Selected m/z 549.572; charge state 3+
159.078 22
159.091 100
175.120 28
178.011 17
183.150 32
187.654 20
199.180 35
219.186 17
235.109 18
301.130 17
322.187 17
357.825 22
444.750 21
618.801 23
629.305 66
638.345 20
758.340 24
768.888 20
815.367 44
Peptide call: NSWGSNWGESGYFR
Assignment confidence: highly likely, 90%
Other candidates: none in contention
Modified residues: none
Molecular formula: C74H95N21O23
Intensity explained: 53%
From protein: Dipeptidyl peptidase 1 (Ctsc, P97821)
Residues: 426-439
Stretches of unproven order: N1-W7, S10-Y12
Peak annotations:
y1: 175.120
y2: 322.187
y5: 629.305
y6: 758.340
y7: 815.367
internal-NW: 301.130
immonium W: 159.091

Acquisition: The sample was obtained from Mus musculus. Digestion: trypsin. Mass spectrometer: Orbitrap Exploris 480. Fragmentation method: HCD.